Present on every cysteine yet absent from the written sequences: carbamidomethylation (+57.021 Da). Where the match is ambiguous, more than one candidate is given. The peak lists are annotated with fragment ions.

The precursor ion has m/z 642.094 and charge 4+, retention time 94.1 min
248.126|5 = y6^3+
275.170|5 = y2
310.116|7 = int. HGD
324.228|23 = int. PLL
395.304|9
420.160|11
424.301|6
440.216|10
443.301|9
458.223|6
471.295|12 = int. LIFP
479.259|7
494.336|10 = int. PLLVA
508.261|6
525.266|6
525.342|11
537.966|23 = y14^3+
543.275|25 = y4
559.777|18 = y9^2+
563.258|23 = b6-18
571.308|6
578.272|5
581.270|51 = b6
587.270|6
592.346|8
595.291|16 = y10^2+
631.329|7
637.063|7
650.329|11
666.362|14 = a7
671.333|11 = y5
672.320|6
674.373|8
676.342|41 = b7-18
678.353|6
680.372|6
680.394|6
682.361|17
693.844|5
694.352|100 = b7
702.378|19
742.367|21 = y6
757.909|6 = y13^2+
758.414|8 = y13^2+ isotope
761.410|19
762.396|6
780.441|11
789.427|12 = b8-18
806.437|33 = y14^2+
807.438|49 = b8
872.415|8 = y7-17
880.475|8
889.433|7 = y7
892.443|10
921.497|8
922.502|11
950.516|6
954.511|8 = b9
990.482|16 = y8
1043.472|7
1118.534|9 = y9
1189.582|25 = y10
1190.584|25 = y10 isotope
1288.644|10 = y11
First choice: VHGDATLIFPLLVAQTFAQHMQK [99%]
Modifications: none; Calculated mass: 2564.3573 Da; Bonds covered: 14 of 22; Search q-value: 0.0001; Neutral mass: 2564.347 Da; Order not fixed by the main ion series: V1-T6, H20-M21, Q22-K23

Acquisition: Material from Adineta vaga was analysed. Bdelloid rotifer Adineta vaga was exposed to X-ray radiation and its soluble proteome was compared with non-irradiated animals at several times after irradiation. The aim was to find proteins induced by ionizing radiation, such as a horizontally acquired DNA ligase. Sample conditions: material: whole animal soluble protein extract. Digestion enzyme: trypsin. Spectra from timsTOF Pro.